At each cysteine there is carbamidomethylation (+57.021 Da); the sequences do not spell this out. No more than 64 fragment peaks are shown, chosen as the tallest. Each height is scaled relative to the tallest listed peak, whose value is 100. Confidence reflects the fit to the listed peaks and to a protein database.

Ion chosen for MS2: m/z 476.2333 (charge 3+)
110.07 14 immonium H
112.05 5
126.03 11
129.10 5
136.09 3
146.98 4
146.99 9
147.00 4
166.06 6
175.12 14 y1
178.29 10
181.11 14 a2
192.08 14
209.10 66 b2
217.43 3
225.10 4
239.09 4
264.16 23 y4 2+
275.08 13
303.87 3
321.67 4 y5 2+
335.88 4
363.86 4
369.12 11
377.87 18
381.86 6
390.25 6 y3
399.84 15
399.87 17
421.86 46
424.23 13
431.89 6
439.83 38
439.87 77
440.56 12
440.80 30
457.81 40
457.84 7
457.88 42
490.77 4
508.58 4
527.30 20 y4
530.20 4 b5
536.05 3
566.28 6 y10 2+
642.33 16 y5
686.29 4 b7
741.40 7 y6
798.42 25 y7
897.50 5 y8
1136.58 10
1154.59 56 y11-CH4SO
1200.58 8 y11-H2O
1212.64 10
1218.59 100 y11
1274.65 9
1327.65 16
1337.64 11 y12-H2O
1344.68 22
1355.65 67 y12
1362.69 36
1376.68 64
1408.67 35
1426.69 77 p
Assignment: AHSSM[+15.9949]VGVDHSKR (0.99)
Matched intensity: 44%
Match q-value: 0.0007
Protein: Phosphoglycerate kinase (A0A913XBW2)
Protein positions: 170-182
Precursor neutral mass: 1425.678 Da
Order taken from the database: S4-M5, S11-K12

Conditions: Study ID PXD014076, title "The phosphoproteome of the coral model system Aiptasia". Species sampled: Exaiptasia diaphana. Sample details: material: whole anemones; extract: TiO2 phosphopeptide enrichment after high pH fractionation. The protease here was trypsin. Fragments with a clear isotope pattern were recalculated as singly charged ions.